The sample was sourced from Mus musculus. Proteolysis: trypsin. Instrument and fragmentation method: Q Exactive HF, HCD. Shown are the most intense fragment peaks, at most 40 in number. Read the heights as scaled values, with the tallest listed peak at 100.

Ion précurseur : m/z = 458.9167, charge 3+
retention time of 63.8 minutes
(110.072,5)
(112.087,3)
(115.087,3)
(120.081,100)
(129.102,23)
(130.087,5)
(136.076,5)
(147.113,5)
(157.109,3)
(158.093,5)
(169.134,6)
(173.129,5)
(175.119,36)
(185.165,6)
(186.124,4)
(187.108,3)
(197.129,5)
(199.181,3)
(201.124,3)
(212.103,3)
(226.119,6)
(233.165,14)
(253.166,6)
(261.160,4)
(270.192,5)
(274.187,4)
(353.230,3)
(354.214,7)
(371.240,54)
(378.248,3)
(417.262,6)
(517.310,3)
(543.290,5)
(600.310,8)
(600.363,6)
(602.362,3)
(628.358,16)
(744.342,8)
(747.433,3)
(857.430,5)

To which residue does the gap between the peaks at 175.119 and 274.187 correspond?
The separation is 99.068, consistent with valine (V) at residue mass 99.068.

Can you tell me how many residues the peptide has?
It contains 12 residues.

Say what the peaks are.
175.119 y1 +R, 274.187 y2 +V, 371.240 y3 +P, 186.124 y3(2+), 543.290 y5 +GD, 600.310 y6 +G, 261.160 b2 +FL, 417.262 b3 +R, 628.358 b5 +PN, 157.109 y1-18, 158.093 y1-17, 353.230 y3-18, 354.214 y3-17, 233.165 a2, 600.363 a5, 169.134 int(PV-28), 197.129 int(PV), 212.103 int(PN), 270.192 int(LR), 112.087 imm R-17, 120.081 imm F

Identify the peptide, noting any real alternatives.
FLRPNFGGDPVR
Confidence: 0.99
Next best: none found

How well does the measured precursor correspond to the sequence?
Error +5.7 ppm vs. calculated m/z 458.9141.

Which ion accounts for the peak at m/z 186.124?
At m/z 186.124 the ion is y3(2+), which denotes the last 3 residues (PVR), charge 2+.